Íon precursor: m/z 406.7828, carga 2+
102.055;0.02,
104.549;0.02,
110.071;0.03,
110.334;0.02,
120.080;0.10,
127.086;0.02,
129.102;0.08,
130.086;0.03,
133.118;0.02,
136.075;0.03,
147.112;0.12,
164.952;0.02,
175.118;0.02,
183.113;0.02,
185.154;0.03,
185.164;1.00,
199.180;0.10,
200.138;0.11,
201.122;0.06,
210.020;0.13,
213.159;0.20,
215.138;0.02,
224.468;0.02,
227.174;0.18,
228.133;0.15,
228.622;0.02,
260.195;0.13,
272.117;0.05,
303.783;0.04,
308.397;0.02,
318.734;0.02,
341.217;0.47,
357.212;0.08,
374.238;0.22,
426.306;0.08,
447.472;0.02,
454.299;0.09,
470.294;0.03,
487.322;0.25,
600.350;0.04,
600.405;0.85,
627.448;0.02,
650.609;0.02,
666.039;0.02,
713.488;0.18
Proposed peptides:
1. VILLNIK [high]
Modified residues: none
Elemental formula: C39H73N9O9
Calculated mass: 811.5531 Da
Error: -2.6 ppm
Observed mass: 811.551 Da
Stretches of unproven order: none
Marked peaks: y1-H2O = 129.102, y1-NH3 = 130.086, y1 = 147.112, a2 = 185.164, internal IL-CO = 199.180, internal LN-CO = 200.138, b2 = 213.159, internal IL = 227.174, internal LN = 228.133, y2 = 260.195, internal LLN = 341.217, y3-NH3 = 357.212, y3 = 374.238, internal ILLN = 454.299, y4-NH3 = 470.294, y4 = 487.322, y5 = 600.405, y6 = 713.488

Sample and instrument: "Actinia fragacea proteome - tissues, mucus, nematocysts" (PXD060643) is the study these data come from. The sample was obtained from Actinia fragacea. Sample details: extract: SDT buffer protein extract, trypsin digest. The digestion used trypsin. Measured on Q Exactive HF (HCD).